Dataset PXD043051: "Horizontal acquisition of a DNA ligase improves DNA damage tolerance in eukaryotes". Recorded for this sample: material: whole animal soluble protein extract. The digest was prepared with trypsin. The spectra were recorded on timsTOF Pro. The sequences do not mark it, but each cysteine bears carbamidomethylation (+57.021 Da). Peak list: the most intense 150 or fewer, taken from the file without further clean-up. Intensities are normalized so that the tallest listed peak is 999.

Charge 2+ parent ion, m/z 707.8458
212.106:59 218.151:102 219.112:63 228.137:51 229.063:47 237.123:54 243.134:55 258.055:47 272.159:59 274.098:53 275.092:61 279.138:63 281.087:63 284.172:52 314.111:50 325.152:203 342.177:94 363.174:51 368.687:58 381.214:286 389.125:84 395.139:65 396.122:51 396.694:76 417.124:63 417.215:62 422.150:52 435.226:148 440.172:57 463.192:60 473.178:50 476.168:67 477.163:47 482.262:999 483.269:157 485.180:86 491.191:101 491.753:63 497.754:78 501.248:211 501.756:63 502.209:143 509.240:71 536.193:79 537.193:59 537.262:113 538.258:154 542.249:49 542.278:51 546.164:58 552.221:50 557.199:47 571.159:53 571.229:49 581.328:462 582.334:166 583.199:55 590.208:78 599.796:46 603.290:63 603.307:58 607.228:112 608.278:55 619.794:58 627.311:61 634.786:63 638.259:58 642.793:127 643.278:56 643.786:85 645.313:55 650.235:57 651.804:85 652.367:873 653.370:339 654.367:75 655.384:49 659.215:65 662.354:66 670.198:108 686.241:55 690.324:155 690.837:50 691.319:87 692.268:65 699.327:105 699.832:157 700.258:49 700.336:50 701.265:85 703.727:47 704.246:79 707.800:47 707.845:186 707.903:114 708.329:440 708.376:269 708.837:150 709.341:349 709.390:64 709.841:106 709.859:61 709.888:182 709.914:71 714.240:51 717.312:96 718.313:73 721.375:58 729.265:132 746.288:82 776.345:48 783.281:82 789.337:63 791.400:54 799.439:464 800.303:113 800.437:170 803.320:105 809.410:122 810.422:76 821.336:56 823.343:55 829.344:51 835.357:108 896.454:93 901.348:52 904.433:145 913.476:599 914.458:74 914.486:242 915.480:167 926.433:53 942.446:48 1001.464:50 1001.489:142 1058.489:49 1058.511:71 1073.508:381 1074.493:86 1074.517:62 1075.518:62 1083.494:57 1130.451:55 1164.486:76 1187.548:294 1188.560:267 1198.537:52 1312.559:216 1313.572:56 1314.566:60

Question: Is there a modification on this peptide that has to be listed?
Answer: Negative.

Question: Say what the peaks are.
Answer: 218.151 y2+ +AK, 381.214 y3+ +Y, 482.262 y4+ +T, 581.328 y5+ +V, 652.367 y6+ +A, 799.439 y7+ +F, 913.476 y8+ +N, 1073.508 y9+ +C, 537.262 y9++, 1187.548 y10+ +N, 228.137 b2+ +LN, 342.177 b3+ +N, 502.209 b4+ +C, 896.454 y8-NH3+, 642.793 y11-NH3++, 325.152 b3-NH3+, 485.180 b4-NH3+, 746.288 b6-NH3+, 699.327 precursor-NH3++, 707.845 precursor++, 219.112 int. FA, 272.159 int. AVT, 389.125 int. NNC, 422.150 int. CNF, 435.226 int. AVTY, 536.193 int. NCNF, 483.269 y4+ isotope, 582.334 y5+ isotope, 653.370 y6+ isotope, 699.832 precursor-NH3++ isotope, 700.336 precursor-NH3++ 2nd isotope, 800.437 y7+ isotope, 914.486 y8+ isotope, 1074.517 y9+ isotope, 1075.518 y9+ 2nd isotope, 1188.560 y10+ isotope

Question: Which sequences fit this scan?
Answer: LNNCNFAVTYAK
Assignment confidence: firm